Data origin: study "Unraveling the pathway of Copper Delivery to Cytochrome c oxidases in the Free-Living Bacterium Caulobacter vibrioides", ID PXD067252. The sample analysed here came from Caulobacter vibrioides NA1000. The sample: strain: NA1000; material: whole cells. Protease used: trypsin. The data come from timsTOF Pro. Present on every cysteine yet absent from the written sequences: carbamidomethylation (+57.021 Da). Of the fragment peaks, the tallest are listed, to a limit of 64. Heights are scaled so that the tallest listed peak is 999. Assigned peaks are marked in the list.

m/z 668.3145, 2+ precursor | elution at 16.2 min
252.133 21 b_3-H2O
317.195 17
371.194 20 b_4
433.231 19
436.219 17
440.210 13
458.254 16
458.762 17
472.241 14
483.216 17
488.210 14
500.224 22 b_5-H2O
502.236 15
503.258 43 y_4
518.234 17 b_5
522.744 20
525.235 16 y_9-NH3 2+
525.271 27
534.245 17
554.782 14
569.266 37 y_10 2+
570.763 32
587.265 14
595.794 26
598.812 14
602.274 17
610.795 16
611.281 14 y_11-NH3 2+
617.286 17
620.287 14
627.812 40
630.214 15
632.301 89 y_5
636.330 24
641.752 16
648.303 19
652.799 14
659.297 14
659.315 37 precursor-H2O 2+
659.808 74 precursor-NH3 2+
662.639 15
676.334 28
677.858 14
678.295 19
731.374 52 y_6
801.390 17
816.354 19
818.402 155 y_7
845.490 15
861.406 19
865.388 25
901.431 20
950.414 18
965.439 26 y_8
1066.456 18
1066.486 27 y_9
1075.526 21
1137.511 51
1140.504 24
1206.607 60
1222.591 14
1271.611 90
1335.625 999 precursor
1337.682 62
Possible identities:
#1 PTATM(+15.99)SVEAQER (0.99)
Molecular formula: C53H90N16O22S; Share of listed intensity explained: 60%; Bonds covered: 7 of 11